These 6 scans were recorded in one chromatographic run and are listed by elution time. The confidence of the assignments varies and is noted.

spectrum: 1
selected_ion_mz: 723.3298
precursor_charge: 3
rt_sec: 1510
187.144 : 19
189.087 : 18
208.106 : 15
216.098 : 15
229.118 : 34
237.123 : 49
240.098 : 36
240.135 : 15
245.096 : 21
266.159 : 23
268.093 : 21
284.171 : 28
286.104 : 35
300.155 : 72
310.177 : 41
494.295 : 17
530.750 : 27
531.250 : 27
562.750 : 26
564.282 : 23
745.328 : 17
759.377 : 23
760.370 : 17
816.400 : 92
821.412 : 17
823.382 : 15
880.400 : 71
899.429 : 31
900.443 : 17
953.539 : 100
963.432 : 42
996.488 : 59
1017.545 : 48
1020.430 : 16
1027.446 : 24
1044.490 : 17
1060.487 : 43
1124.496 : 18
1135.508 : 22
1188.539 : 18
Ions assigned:
y7	880.400
y9-CH4SO	1060.487
b8-NH3	899.429
y9-CH4SO^2 M+1	531.250
y9-CH4SO^2	530.750
y9^2	562.750
y8	1027.446
y9	1124.496
b9	1044.490
y6	823.382
First choice: LKNTSEQDQPM[+15.9949]GGWEM[+31.9898]IR, 20% or LKNTSEQDQPM[+15.9949]GGW[+31.9898]EMIR, 15%
Too few site-determining ions to place the modification firmly.

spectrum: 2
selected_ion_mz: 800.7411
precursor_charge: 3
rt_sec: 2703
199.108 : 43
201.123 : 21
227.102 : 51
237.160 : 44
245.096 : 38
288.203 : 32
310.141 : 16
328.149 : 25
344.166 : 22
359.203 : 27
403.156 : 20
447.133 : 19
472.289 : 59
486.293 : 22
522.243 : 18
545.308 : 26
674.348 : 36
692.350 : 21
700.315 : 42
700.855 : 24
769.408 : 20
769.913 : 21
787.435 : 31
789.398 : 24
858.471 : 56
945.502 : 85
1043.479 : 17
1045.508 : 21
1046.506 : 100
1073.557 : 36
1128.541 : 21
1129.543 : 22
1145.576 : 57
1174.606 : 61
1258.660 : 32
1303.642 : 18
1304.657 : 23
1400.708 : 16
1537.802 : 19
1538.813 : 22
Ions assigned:
y9	1046.506
y4	472.289
y10	1145.576
b2-NH3	237.160
b6	700.315
y11	1258.660
y3	359.203
VPM[+15.9949] internal	344.166
y20-NH3^2	1129.543
y10-NH3	1128.541
b9^2	522.243
b9	1043.479
First choice: [+26.0157]-VKDSEDVPM[+15.9949]VLVGNKC[+57.0215]DLPSR, 35%

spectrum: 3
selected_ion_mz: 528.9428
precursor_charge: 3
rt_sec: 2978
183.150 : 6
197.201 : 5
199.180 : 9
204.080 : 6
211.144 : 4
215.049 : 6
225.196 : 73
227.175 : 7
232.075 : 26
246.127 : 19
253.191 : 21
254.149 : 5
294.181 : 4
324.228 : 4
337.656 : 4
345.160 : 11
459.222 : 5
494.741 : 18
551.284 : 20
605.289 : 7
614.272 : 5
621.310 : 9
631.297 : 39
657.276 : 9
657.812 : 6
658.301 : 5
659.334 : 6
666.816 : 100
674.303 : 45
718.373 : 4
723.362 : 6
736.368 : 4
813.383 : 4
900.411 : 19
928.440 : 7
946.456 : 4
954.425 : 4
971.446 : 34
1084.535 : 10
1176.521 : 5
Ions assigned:
y12^2	666.816
a2	225.196
y6	674.303
y11^2	631.297
y9-NH3	971.446
AC[+57.0215] internal	232.075
b2	253.191
y10^2	551.284
y8-NH3	900.411
y9^2	494.741
LAC[+57.0215] internal	345.160
y10-NH3	1084.535
y6-NH3	657.276
AC[+57.0215]-CO internal	204.080
y12-H2O^2	657.812
y13^2	723.362
y12-NH3^2	658.301
y8^2	459.222
y6^2	337.656
b3	324.228
y7-NH3	813.383
First choice: [+26.0157]-LLAC[+57.0215]IASRPGQC[+57.0215]GR, 75%

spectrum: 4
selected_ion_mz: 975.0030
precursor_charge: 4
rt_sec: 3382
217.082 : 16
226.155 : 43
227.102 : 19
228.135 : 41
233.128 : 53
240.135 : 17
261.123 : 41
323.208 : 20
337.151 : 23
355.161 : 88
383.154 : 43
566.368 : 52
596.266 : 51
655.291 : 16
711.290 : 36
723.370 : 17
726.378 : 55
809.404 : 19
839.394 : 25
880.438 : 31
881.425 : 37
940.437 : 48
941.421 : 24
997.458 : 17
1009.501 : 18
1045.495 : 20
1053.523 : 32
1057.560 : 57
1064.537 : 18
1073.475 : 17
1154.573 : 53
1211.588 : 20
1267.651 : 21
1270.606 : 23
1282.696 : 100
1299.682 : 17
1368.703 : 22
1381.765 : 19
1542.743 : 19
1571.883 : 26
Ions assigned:
y11	1282.696
y9	1057.560
b2	228.135
y12	1381.765
First choice: INPYMSSPC[+57.0215]HIEMILTEKEQIVPKPEEEVAQKK as its M+1 isotope, 60%

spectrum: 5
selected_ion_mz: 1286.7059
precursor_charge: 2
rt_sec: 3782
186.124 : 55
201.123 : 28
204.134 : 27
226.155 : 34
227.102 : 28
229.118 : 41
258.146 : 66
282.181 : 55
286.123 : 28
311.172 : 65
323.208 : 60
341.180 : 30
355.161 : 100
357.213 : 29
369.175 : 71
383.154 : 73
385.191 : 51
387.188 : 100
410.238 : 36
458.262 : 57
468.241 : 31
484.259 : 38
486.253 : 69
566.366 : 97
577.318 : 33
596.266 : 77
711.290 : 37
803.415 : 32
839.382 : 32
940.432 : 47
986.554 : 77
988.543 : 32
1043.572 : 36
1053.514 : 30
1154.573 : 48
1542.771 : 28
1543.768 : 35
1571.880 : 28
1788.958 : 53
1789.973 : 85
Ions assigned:
b4	387.188
y17 M+1	1789.973
y9	986.554
b4-H2O	369.175
b5	486.253
TGV internal	258.146
PVN internal	311.172
y4-H2O	458.262
y17	1788.958
PGMV internal	385.191
b2	229.118
PGMVV internal	484.259
PVNV internal	410.238
y5	577.318
b5-H2O	468.241
y3-H2O	357.213
PGM internal	286.123
a2	201.123
First choice: VETGVLK[+57.0215]PGMVVTFAPVNVTTEVK, 40%

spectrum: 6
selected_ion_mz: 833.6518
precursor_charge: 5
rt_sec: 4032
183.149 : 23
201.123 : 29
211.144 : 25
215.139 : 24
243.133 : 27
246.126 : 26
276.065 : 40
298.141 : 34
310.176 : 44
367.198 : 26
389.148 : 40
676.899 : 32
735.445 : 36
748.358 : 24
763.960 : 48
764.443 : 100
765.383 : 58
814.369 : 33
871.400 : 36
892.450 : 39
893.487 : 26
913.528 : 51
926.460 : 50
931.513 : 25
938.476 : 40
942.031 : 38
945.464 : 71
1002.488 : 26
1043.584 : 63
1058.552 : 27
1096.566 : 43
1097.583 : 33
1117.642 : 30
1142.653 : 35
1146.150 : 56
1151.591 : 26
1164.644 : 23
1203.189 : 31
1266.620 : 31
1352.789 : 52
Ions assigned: nothing assigned
First choice: no confident match

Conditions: The biological source of the sample is Homo sapiens. Experimental condition: material: cells (anti-HA immunoprecipitate); genotype: HA-iRhom2 wild type; treatment: KRAS G12V expression; medium: DMEM high glucose with 10% FBS; extract: anti-HA pull-down, on-bead tryptic digest. For digestion, trypsin was used. Acquisition details: instrument Q Exactive, fragmentation HCD.